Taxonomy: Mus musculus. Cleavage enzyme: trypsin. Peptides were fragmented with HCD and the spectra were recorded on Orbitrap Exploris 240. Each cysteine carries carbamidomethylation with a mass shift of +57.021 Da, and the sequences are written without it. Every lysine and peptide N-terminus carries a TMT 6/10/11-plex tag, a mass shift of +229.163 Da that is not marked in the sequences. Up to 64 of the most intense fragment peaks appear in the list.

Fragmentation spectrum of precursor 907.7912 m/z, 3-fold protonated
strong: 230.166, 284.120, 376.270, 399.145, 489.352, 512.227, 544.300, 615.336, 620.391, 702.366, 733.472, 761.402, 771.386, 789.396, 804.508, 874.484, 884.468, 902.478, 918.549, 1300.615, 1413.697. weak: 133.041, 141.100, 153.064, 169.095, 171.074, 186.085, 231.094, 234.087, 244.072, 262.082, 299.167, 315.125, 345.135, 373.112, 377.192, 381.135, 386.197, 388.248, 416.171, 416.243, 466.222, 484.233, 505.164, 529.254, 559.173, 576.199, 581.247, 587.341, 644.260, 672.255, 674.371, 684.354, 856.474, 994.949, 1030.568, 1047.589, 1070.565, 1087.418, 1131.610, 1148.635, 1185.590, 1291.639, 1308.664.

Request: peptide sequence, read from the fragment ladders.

Precursor m/z 907.7912, charge 3+, neutral mass 2720.352 Da.

y series (read from the C-terminus; start 19.018, water plus a proton):
y1 376.270: +357.252 = K(+229.16)
y2 489.352: +113.082 = L/I
y3 620.391: +131.039 = M
y4 733.472: +113.081 = L/I
y5 804.508: +71.036 = A
y6 918.549: +114.041 = N
y7 1047.589: +129.040 = E
y8 1148.635: +101.046 = T
y9 1308.664: +160.029 = C(+57.02)
What is left from the last y ion to MH+: 1412.70 = a gap that this step does not resolve

Reading the b ions from the N-terminus, with a proton (1.007) as the start:
b1 416.243: +415.236 = W with the terminal +229.16
b2 544.300: +128.057 = Q
b3 615.336: +71.036 = A
b4 702.366: +87.030 = S
b5 789.396: +87.030 = S
b6 902.478: +113.082 = L/I
b8 1070.565: +168.087 = possibly A + P
b9 1185.590: +115.025 = D
b10 1300.615: +115.025 = D
b11 1413.697: +113.082 = L/I

Partial sequence: WQASSL[168.087 Da]DDLCTENALMLK. Read L as L or I.

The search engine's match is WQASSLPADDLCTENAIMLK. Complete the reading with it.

The gap of 168.087 is PA, calculated 168.090.
Whole peptide: calculated 2720.392 Da, measured 2720.352.

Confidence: almost certain, 99%
Assigned peaks:
mz,ion
376.27,y1
489.35,y2
620.39,y3
733.47,y4
804.51,y5
918.55,y6
1047.59,y7
1148.64,y8
1308.66,y9
416.24,b1
544.30,b2
615.34,b3
702.37,b4
789.40,b5
902.48,b6
1070.57,b8
1185.59,b9
1300.62,b10
1413.70,b11
1030.57,y7-NH3
1131.61,y8-NH3
1291.64,y9-NH3
684.35,b4-H2O
771.39,b5-H2O
884.47,b6-H2O
388.25,a1
587.34,a3
674.37,a4
761.40,a5
874.48,a6
141.10,int PA-CO
169.10,int PA
186.09,int NA
231.09,int TE
234.09,int CT-CO
244.07,int CT-H2O
262.08,int CT
284.12,int PAD
299.17,int NAI
315.13,int ENA
345.14,int TEN
399.15,int PADD
416.17,int TENA
505.16,int CTEN
512.23,int PADDL
672.26,int PADDLC
133.04,imm(C(cam))
230.17,whole tag